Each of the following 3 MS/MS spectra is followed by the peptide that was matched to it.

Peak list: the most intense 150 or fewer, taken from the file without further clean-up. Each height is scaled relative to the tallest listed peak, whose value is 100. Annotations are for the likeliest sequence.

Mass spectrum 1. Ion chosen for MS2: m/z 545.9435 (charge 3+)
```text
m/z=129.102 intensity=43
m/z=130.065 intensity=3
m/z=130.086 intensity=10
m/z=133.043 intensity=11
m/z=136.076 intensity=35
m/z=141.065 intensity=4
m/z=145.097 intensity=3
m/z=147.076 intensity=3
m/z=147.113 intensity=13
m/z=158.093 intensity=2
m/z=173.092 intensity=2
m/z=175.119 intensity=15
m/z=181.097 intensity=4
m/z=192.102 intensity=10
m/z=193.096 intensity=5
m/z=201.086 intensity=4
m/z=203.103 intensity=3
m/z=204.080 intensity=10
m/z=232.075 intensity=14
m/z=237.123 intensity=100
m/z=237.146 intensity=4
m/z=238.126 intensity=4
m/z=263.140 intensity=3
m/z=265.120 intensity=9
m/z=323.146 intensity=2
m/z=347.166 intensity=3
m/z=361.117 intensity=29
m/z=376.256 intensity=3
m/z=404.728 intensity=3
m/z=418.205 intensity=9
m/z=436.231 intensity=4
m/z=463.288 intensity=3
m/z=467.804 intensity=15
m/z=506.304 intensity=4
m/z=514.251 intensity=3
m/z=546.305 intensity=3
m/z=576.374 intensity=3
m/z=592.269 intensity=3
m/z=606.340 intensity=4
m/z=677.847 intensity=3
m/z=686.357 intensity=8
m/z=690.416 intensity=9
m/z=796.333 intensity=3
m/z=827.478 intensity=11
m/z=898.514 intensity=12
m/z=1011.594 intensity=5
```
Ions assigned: {"237.12": "a2", "129.10": "y1-H2O", "136.08": "imm. Y", "361.12": "C[+57.0215]AE internal", "232.08": "C[+57.0215]A internal", "147.11": "y1", "898.51": "y8", "827.48": "y7", "133.04": "imm. C(cam)", "130.09": "y1-NH3", "204.08": "C[+57.0215]A-CO internal", "690.42": "y6", "265.12": "b2", "686.36": "y12++", "1011.59": "y9", "436.23": "IAHN internal", "606.34": "y11++", "201.09": "AE internal", "238.13": "a2 isotope", "506.30": "y9++", "677.85": "y12-NH3++", "376.26": "y3", "576.37": "y5", "463.29": "y4", "323.15": "AHN internal", "173.09": "AE-CO internal"}
ID: TYC[+57.0215]AEIAHNISTKK (confidence 99%)
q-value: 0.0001 | Source protein: Large ribosomal subunit protein eL32y (RPL32B, Q9FHG2) | Residues: 92-105 | Species: Arabidopsis thaliana | Residues whose order the peaks leave open: T1-Y2, A4-E5, T12-K13

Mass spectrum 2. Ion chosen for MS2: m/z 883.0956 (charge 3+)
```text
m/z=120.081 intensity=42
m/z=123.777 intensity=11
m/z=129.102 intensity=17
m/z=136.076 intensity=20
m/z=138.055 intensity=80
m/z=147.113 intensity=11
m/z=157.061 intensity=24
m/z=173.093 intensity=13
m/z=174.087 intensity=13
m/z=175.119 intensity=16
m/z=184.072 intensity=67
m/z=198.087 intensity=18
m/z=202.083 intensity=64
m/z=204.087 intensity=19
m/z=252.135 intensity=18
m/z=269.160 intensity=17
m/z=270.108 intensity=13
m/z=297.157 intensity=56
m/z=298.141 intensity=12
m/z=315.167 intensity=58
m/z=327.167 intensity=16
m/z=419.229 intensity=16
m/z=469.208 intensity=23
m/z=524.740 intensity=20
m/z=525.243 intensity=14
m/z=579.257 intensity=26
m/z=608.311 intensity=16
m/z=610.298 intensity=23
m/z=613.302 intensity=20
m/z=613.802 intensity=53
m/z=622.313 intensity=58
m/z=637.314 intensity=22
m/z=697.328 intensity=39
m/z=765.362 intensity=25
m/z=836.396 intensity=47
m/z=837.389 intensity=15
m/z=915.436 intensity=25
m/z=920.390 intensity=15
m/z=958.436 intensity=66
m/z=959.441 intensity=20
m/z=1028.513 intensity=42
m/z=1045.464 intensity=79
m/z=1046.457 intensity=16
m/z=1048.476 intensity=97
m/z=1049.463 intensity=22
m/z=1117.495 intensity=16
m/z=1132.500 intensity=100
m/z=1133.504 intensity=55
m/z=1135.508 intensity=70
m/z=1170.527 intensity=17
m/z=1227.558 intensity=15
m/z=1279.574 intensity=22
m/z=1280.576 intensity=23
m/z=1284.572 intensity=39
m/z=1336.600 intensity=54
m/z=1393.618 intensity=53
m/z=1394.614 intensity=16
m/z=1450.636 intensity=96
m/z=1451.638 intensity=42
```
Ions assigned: {"1048.48": "y11", "1135.51": "y12", "184.07": "b2-H2O", "202.08": "b2", "315.17": "b3", "622.31": "b12++", "297.16": "b3-H2O", "613.80": "b12-NH3++", "836.40": "y9", "1028.51": "b10", "579.26": "y6", "915.44": "b9", "613.30": "b12-H2O++", "524.74": "y11++", "136.08": "imm. Y", "129.10": "y1-H2O", "608.31": "b6", "1117.50": "y12-H2O", "419.23": "y5", "525.24": "y11++ isotope", "174.09": "a2", "270.11": "PDG internal", "298.14": "b3-NH3", "147.11": "y1"}
ID: NSLVGHSGYLNTVAVSPDGSLC[+57.0215]ASGGK (confidence 90%)
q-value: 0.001 | Residues whose order the peaks leave open: N1-S2, V4-H6, S7-Y9, N11-T12, V13-V15, P17-D18, G19-L21, A23-G26

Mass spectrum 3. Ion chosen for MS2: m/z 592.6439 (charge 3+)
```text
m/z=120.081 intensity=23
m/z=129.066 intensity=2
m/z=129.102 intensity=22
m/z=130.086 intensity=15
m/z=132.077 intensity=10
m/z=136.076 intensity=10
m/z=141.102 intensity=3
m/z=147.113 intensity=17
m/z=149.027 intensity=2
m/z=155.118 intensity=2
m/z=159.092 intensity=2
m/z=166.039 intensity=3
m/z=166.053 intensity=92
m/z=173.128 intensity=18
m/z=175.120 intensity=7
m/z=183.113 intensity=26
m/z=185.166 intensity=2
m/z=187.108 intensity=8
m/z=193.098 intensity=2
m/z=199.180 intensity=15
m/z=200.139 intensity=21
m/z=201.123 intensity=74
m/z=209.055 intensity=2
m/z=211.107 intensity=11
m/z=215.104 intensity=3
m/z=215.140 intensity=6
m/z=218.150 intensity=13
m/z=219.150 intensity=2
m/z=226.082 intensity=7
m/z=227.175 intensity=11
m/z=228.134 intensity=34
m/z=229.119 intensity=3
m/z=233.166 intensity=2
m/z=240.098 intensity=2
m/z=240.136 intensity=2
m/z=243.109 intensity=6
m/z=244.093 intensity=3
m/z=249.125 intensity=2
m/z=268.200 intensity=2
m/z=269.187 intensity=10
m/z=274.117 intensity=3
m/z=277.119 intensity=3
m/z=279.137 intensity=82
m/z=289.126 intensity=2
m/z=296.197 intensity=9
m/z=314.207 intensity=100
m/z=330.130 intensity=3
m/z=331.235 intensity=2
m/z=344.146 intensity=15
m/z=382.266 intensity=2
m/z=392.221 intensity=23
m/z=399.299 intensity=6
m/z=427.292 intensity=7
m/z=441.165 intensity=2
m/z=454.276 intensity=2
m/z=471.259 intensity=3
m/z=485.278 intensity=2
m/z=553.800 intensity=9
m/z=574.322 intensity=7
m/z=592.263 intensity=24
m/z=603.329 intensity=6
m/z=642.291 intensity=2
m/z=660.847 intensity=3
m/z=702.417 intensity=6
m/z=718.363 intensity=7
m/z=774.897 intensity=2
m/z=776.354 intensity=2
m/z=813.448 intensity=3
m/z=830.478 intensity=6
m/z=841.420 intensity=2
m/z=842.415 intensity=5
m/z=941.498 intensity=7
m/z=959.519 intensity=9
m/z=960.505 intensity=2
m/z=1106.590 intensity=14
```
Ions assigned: {"314.21": "y3-NH3", "201.12": "y2-NH3", "228.13": "b2", "120.08": "imm. F", "129.10": "y1-H2O", "200.14": "a2", "147.11": "y1", "130.09": "y1-NH3", "344.15": "LDD internal", "1106.59": "y9", "218.15": "y2", "211.11": "b2-NH3", "553.80": "y9++", "959.52": "y8", "187.11": "DV-CO internal", "574.32": "y5", "718.36": "y12++", "226.08": "NE-H2O internal", "941.50": "y8-H2O", "603.33": "y10++", "830.48": "y7", "702.42": "y6", "277.12": "FE internal", "330.13": "DDV internal", "244.09": "NE internal", "471.26": "y8-H2O++", "813.45": "y7-NH3", "660.85": "y11++", "229.12": "LD internal", "215.10": "DV internal", "331.24": "y3", "774.90": "y13++", "249.13": "FE-CO internal"}
ID: LNLDDVFEQKNEIAK (confidence 99%)
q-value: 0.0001 | Source protein: Hypersensitive-induced response protein 3 (HIR3, Q9SRH6) | Residues: 112-126 | Species: Arabidopsis thaliana | Residues whose order the peaks leave open: L1-N2, N11-E12

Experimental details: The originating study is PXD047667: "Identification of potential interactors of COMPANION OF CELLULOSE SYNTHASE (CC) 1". The analysed material came from Arabidopsis thaliana. Immunoprecipitation-mass spectrometry to identify proteins interacting with COMPANION OF CELLULOSE SYNTHASE 1 (CC1), a cellulose synthase complex component that maintains cellulose synthesis under salt stress. GFP-CC1 expressed in the cc1cc2 double mutant was pulled down with anti-GFP beads, with the plasma membrane marker GFP-Lti6b as negative control. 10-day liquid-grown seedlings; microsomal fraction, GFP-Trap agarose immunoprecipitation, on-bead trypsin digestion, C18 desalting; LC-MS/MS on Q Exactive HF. Protein cleavage by trypsin. Instrument and fragmentation method: Q Exactive HF, HCD.